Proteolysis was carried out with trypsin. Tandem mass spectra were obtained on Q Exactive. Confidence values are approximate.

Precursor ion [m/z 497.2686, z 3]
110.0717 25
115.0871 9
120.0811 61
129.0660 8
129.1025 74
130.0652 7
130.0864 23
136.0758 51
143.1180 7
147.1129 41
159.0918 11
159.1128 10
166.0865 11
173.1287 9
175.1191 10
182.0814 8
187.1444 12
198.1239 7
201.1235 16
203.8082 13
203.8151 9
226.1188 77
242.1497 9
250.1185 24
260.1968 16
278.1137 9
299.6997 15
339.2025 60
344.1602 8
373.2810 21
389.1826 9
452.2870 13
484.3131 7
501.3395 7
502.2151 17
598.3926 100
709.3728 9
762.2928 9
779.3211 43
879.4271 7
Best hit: NYKEEDIPQILK (confident)
Elemental formula: C67H108N16O22 | Error: +1.0 ppm | Matched intensity: 73% | Bonds covered: 7 of 11 | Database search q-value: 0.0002 | Measured neutral mass: 1488.784 Da
Ions assigned:
- 129.1025: y1-H2O
- 130.0864: y1-NH3
- 136.0758: imm Y
- 147.1129: y1
- 187.1444: y3++
- 198.1239: internal-PQ-CO
- 226.1188: internal-PQ
- 242.1497: internal-QI
- 250.1185: a2
- 260.1968: y2
- 278.1137: b2
- 299.6997: y5++
- 339.2025: internal-IPQ
- 373.2810: y3
- 389.1826: b3-NH3
- 452.2870: internal-IPQI
- 484.3131: y4-NH3
- 501.3395: y4
- 502.2151: internal-KEED
- 598.3926: y5
- 762.2928: b6-NH3
- 779.3211: b6